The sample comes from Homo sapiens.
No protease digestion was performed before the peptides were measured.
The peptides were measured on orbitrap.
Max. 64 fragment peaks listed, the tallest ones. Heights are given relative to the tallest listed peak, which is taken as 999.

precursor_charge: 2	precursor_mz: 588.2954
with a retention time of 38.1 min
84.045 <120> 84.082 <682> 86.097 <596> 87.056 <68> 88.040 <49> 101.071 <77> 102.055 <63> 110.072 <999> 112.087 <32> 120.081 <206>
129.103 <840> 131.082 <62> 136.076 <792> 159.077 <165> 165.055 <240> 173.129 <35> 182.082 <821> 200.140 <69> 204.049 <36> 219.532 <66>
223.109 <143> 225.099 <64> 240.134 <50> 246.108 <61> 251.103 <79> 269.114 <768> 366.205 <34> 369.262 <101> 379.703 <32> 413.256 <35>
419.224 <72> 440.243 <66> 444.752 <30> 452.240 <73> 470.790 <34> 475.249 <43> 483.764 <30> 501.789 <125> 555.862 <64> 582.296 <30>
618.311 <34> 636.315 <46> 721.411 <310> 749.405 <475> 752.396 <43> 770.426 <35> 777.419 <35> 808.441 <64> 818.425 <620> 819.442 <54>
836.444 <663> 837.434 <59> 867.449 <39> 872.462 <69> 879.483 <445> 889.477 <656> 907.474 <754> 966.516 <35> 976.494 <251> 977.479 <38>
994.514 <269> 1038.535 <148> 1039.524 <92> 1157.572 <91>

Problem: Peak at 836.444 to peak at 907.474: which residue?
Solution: Subtraction gives 71.030, which matches the residue mass of alanine (A) (71.037).

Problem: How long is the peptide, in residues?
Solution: It has 11 residues.

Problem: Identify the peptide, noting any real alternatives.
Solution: HSRAPSLSASY
Probability correct: 99%

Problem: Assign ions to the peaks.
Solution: 182.082 = y1; 269.114 = y2; 1038.535 = y10; 225.099 = b2; 452.240 = b4; 636.315 = b6; 749.405 = b7; 836.444 = b8; 907.474 = b9; 994.514 = b10; 251.103 = y2-H2O; 618.311 = b6-H2O; 366.205 = b7-H2O++; 818.425 = b8-H2O; 889.477 = b9-H2O; 976.494 = b10-H2O; 977.479 = b10-NH3; 721.411 = a7; 808.441 = a8; 879.483 = a9; 966.516 = a10; 131.082 = int(SA-CO); 159.077 = int(SA); 246.108 = int(SAS); 86.097 = Imm-L/I; 110.072 = Imm-H; 112.087 = Imm-R-NH3; 136.076 = Imm-Y

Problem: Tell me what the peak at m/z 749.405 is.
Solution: The ion b7 accounts for m/z 749.405: the first 7 residues (HSRAPSL), charge 1+.

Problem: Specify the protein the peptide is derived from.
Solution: Dermatan-sulfate epimerase (DSE, Q9UL01), residues 890 to 900.